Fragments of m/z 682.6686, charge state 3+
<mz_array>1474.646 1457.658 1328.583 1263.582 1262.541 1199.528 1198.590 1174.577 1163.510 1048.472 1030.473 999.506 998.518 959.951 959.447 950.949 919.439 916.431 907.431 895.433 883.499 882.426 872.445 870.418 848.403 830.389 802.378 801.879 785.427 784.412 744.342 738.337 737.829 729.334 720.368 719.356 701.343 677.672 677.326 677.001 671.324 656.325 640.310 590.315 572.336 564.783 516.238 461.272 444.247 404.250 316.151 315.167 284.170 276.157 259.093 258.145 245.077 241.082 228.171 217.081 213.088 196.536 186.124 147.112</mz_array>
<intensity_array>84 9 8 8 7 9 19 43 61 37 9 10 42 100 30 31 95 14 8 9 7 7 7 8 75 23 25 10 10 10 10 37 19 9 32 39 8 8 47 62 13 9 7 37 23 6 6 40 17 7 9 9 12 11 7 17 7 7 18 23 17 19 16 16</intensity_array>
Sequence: KSEVKPDVDEAEEEGKEK (high, 99%)
Monoisotopic mass: 2044.9801 Da | Precursor error: +1.9 ppm | Backbone bonds with an ion: 14 of 17 | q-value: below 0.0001 | Measured neutral mass: 2044.984 Da
Peak annotations:
y1 147.112
internal GK 186.124
internal PD 213.088
internal SE 217.081
internal VK 228.171
internal EE-H2O 241.082
internal DE 245.077
y2-H2O 258.145
internal EE 259.093
y2 276.157
internal EGK 315.167
internal SEV 316.151
y3 404.250
b4 444.247
y4 461.272
y9-NH3²⁺ 516.238
b5 572.336
y5 590.315
prec-NH3³⁺ 677.001
y6-H2O 701.343
y6 719.356
y13²⁺ 737.829
b7 784.412
y14²⁺ 801.879
y7-H2O 830.389
y7 848.403
b8 883.499
y16-NH3²⁺ 907.431
y8 919.439
y17-NH3²⁺ 950.949
y17²⁺ 959.447
b9 998.518
y9-H2O 1030.473
y9 1048.472
y10 1163.510
b11 1198.590
y13 1474.646

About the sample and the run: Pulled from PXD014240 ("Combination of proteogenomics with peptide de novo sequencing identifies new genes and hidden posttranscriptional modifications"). Sample from Sordaria macrospora. Experimental condition: strain: R19027 (wild type); genotype: wild type; genome: PRJNA391581; material: mycelium; time: 7 days; medium: BMM liquid medium; method: trypsin digestion, pH 8. Digestion enzyme: trypsin.